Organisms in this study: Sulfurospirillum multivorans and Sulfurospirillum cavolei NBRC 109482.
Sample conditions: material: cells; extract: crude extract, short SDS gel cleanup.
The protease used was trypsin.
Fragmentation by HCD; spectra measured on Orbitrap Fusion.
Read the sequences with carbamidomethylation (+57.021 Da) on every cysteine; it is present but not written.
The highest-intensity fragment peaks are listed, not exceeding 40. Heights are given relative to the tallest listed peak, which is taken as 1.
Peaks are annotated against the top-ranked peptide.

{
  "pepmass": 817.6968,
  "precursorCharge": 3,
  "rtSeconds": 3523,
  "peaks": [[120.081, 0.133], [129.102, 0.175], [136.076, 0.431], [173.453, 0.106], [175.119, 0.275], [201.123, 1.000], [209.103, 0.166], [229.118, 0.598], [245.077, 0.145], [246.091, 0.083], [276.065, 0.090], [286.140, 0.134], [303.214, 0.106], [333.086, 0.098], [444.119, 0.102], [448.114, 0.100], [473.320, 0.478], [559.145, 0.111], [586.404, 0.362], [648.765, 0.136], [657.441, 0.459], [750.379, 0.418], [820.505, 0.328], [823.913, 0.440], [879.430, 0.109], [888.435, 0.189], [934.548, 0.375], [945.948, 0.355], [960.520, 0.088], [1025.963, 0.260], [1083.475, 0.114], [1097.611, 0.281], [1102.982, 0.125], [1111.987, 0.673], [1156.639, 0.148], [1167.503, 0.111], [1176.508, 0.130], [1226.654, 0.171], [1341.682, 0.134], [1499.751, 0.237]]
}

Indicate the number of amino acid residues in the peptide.
It contains 21 residues.

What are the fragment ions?
ion	m/z
y1 +R	175.119
y2 +K	303.214
y4 +GL	473.320
y5 +L	586.404
y6 +A	657.441
y7 +Y	820.505
y8 +N	934.548
y9 +Y	1097.611
y10 +E	1226.654
y11 +D	1341.682
y13 +GT	1499.751
y13 2+	750.379
y14 2+ +F	823.913
y15 2+ +E	888.435
y16 2+ +D	945.948
y17 2+ +C	1025.963
y18 2+ +N(deam)	1083.475
y19 2+ +G	1111.987
y20 2+ +E	1176.508
b2 +VE	229.118
b3 +G	286.140
y15-H2O 2+	879.430
y19-H2O 2+	1102.982
y20-H2O 2+	1167.503
a2	201.123
internal DE	245.077
internal N(deam)C	276.065
internal GN(deam)C	333.086
internal GN(deam)CD	448.114
imm. F	120.081
imm. Y	136.076

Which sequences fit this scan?
VEGN(deam)CDEFGTDEYNYALGLKR
Chance of being right: 99%

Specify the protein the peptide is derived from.
Peptidoglycan-associated lipoprotein (pal, A0AA86ALS5, Sulfurospirillum multivorans), residues 97 to 117.

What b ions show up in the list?
b2 and b3.